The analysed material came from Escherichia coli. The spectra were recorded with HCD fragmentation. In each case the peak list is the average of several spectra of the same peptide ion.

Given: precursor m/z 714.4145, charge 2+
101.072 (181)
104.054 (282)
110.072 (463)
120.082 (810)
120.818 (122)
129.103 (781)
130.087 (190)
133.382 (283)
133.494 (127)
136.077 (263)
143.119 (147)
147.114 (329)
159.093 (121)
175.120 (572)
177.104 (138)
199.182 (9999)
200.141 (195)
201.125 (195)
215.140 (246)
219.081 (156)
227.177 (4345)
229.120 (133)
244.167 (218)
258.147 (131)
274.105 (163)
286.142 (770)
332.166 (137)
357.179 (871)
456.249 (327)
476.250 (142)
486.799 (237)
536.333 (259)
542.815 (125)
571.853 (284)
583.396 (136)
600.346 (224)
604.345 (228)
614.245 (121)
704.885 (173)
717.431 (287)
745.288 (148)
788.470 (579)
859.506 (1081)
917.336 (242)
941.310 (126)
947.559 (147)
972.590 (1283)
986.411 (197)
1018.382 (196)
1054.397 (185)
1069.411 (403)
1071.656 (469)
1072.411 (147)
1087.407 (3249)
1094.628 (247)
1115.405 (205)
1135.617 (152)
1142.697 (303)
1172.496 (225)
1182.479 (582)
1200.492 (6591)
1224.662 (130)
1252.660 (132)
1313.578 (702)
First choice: DGLAVLAALKETAR 99%
Modifications: none | Elemental formula: C62H110N18O20 | Theoretical neutral mass: 1426.8144 Da | Intensity explained: 18% | Cleavages seen: 9 of 13 | Order not fixed by the main ion series: D1-L3, E11-A13
Identified fragments: 175.120 [y1], 476.250 [y4], 604.345 [y5], 717.431 [y6], 788.470 [y7], 859.506 [y8], 972.590 [y9], 486.799 [y9^2], 1071.656 [y10], 536.333 [y10^2], 1142.697 [y11], 571.853 [y11^2], 286.142 [b3], 357.179 [b4], 456.249 [b5], 258.147 [a3]